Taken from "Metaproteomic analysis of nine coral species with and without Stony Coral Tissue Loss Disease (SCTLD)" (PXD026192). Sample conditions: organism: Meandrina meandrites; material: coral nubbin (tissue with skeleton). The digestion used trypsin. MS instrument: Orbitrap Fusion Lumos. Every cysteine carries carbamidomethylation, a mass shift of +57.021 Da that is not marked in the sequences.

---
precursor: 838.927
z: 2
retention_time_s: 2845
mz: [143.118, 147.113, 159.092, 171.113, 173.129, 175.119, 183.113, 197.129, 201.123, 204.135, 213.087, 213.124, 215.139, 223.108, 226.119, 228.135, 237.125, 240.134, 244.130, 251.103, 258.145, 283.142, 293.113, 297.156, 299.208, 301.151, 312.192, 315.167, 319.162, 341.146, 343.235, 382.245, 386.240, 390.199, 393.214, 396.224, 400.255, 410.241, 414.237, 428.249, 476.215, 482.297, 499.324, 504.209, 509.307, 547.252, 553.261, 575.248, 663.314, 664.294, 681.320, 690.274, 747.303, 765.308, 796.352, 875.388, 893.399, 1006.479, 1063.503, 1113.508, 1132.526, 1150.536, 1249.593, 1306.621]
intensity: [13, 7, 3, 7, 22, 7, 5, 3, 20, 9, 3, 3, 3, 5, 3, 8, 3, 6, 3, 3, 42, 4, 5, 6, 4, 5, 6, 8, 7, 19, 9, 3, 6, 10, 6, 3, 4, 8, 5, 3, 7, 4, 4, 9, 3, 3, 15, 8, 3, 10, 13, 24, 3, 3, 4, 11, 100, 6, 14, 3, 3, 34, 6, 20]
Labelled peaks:
- LG-CO internal, 143.118
- y1, 147.113
- LG internal, 171.113
- a2, 173.129
- b2-H2O, 183.113
- b2, 201.123
- y2, 204.135
- PD internal, 213.087
- GVS-H2O internal, 226.119
- GIG internal, 228.135
- b3-H2O, 240.134
- GVS internal, 244.130
- b3, 258.145
- y3-H2O, 301.151
- y3, 319.162
- PDQ internal, 341.146
- y4, 390.199
- a5, 400.255
- b5-H2O, 410.241
- b5, 428.249
- PDQY internal, 504.209
- b6-H2O, 509.307
- y5, 553.261
- PDQYA internal, 575.248
- y6-H2O, 663.314
- y6-NH3, 664.294
- y6, 681.320
- PDQYAD internal, 690.274
- y7, 796.352
- y8-H2O, 875.388
- y8, 893.399
- y9, 1006.479
- y10, 1063.503
- y11-H2O, 1132.526
- y11, 1150.536
- y12, 1249.593
- y13, 1306.621
Sequence: SLGIGVSGIPDQYADGK
Confidence in the match: near certain
Next best: n/a
PTMs: none
Elemental formula: C73H117N19O26
Monoisotopic mass: 1675.8417 Da
Explained intensity: 80%
Bond coverage: 15 of 16
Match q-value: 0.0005
Measured neutral mass: 1675.839 Da